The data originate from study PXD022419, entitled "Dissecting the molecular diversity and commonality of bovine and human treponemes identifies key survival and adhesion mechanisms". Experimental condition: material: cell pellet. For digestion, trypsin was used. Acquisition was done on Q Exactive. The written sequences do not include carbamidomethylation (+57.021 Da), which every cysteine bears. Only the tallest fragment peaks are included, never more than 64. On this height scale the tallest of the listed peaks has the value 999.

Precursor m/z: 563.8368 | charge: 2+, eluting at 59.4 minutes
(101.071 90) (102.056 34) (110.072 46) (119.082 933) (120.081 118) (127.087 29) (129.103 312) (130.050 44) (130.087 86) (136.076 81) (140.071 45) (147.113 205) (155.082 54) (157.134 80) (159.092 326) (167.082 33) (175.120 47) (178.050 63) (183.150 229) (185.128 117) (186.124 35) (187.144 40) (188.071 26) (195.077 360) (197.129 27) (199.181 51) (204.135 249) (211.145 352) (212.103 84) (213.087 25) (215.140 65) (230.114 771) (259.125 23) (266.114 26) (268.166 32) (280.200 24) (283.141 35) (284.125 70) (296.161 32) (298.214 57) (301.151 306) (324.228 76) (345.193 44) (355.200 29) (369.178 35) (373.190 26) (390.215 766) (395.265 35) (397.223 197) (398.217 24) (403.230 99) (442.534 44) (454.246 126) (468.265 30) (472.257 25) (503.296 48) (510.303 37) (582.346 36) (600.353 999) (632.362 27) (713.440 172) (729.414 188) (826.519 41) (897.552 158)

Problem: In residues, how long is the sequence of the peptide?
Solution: 10 amino acid residues.

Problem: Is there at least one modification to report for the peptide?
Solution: No reportable modification.

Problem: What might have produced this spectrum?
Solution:
1) TQAILPLWGK (99%)

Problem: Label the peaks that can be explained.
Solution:
  147.113 y(1)
  204.135 y(2)
  390.215 y(3)
  503.296 y(4)
  600.353 y(5)
  713.440 y(6)
  826.519 y(7)
  897.552 y(8)
  230.114 b(2)
  301.151 b(3)
  129.103 y(1)-H2O
  130.087 y(1)-NH3
  186.124 y(2)-H2O
  373.190 y(3)-NH3
  212.103 b(2)-H2O
  213.087 b(2)-NH3
  283.141 b(3)-H2O
  284.125 b(3)-NH3
  157.134 AI-CO internal
  183.150 LP-CO internal
  185.128 AI internal
  211.145 LP internal
  298.214 AIL internal
  324.228 ILP internal
  395.265 AILP internal
  397.223 PLW internal
  454.246 PLWG internal
  101.071 imm Q
  159.092 imm W